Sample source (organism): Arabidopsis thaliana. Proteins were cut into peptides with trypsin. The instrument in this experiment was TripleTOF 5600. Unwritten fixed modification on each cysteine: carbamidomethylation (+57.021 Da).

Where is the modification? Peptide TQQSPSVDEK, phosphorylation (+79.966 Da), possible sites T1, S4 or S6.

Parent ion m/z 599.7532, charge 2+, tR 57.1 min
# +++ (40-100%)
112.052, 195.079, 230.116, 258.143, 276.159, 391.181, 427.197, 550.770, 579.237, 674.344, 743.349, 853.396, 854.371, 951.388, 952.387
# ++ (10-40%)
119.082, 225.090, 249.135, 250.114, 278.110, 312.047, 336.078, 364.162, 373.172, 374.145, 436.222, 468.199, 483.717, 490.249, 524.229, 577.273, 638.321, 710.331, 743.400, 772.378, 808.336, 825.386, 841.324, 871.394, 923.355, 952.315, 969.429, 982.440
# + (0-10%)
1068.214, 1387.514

TQQS[Phospho]PSVDEK, modified at S4. S4, not S6, is consistent with y5 at 577.273 and y6 at 674.344. S4, not T1, is consistent with b2 at 230.116 and y7 at 841.324.

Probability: 99%
What each peak is:
230.116  b2
258.143  y2-18
276.159  y2
373.172  y3-18
391.181  y3
427.197  b4-98
436.222  y8-98^2+
490.249  y4
550.770  prec-98^2+
577.273  y5
674.344  y6
743.349  y7-98
808.336  b7
825.386  b8-98
841.324  y7
923.355  b8
951.388  y8-18
952.387  y8-17